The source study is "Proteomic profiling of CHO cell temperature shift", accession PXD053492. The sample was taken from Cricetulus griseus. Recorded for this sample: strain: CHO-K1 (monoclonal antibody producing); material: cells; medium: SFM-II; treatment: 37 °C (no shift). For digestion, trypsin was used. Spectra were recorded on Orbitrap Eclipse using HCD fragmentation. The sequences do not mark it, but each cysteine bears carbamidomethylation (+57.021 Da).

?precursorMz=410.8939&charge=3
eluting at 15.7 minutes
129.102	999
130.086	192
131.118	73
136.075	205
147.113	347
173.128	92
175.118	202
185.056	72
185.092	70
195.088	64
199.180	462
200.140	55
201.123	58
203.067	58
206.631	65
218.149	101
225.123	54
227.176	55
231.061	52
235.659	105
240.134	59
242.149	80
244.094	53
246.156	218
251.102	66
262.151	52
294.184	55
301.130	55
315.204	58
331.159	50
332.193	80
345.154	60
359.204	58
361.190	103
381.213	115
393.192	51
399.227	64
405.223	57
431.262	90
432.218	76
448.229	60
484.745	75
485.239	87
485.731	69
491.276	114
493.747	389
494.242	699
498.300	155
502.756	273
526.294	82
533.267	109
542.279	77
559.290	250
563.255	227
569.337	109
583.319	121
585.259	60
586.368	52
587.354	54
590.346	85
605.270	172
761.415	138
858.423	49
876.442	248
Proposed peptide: IIQDSDKVNAK 99%
Modifications: none
Chemical formula: C52H91N15O19
Precursor error: -1.4 ppm
Ion assignments: 129.102 = y1-H2O+, 130.086 = y1-NH3+, 147.113 = y1+, 185.056 = DS-H2O internal, 199.180 = a2+, 200.140 = y2-H2O+, 201.123 = y2-NH3+, 203.067 = DS internal, 218.149 = y2+, 227.176 = b2+, 242.149 = IQ internal, 244.094 = QD internal, 331.159 = SDK internal, 332.193 = y3+, 381.213 = y7++, 405.223 = precursor-NH3+++, 431.262 = y4+, 493.747 = y9-H2O++, 494.242 = y9-NH3++, 502.756 = y9++, 559.290 = y10++, 761.415 = y7+, 858.423 = y8-H2O+, 876.442 = y8+
Probably co-isolated: IREVAQTADAR, charge 3, m/z 410.56; its peaks: 175.118 = y1+, 246.156 = y2+, 432.218 = y4+, 498.300 = b4+, 533.267 = y5+, 569.337 = b5+